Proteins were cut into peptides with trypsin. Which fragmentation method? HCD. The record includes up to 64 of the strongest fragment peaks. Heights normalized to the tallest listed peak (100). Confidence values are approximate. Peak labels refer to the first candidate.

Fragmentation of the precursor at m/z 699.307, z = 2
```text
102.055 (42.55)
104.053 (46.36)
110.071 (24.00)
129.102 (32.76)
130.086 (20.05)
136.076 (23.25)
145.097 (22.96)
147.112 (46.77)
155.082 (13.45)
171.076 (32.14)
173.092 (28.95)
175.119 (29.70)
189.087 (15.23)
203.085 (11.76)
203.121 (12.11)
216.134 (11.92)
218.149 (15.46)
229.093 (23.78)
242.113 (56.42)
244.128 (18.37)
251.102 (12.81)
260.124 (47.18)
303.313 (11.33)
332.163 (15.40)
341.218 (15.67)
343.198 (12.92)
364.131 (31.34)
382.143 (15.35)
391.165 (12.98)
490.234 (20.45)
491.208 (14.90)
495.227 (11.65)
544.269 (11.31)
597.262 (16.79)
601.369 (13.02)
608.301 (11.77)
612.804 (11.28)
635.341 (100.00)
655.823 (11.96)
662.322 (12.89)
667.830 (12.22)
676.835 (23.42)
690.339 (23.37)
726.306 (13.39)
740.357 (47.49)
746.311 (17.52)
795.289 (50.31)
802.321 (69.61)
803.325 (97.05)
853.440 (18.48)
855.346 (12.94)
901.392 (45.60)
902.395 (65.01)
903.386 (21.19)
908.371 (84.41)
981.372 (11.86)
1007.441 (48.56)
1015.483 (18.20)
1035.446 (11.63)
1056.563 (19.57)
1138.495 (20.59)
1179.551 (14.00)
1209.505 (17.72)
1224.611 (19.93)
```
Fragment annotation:
immonium M 104.053
y1-H2O 129.102
y1-NH3 130.086
y1 147.112
b2-H2O 171.076
b2 189.087
b3-H2O 242.113
y2-H2O 244.128
b3 260.124
b4 391.165
b5 490.234
y4 491.208
y9-H2O^2 495.227
y7 795.289
y8 908.371
y9 1007.441
y10 1138.495
y11 1209.505
Best candidate: STAMVLC(+57.02)GSNDDK [0.99]
PTMs: carbamidomethylation on C7; Intensity explained: 35%; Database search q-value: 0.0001; Observed mass: 1396.599 Da